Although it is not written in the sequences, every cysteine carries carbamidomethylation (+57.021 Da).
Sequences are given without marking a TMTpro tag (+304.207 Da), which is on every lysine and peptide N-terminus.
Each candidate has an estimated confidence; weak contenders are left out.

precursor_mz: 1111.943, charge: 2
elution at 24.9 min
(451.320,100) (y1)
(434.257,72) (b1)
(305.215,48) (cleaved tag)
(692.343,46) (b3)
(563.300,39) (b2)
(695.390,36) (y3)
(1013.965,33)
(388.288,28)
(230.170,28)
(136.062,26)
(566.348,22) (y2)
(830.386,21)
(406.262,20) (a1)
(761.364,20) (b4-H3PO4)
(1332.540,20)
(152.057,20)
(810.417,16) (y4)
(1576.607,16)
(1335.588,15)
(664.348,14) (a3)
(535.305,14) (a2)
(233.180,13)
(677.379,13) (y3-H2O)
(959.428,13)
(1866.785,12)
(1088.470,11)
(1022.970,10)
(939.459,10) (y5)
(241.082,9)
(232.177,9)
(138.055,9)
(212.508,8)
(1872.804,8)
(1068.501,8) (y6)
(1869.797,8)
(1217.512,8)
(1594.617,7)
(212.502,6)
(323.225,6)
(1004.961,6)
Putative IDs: {"EEES(+79.97)S(+79.97)EEEDEDK": "confident, 99%"}
Modified residues: phosphorylation on S4 and phosphorylation on S5 | Theoretical neutral mass: 2221.8686 Da | Matched intensity: 58% | Cleavages seen: 9 of 11 | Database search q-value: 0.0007 | From protein: AT-rich interactive domain-containing protein 4A (Arid4a, F8VPQ2) | Position in protein: 156-167 | Measured neutral mass: 2221.871 Da

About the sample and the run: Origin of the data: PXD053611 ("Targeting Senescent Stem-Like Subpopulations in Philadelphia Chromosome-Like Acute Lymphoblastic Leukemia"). Species sampled: Mus musculus. The sample: run type: fraction series; material: leukemia cells from xenograft; health: CRLF2-rearranged Ph-like B-cell acute lymphoblastic leukemia; treatment: ruxolitinib in vivo; extract: TiO2 phosphopeptide enrichment; mixed channels: ruxolitinib 0, 3, 7, 28, 56 days in two xenograft models; fraction: 5. The enzyme used for digestion was trypsin. Instrument used: Q Exactive HF. Fragmentation used: HCD.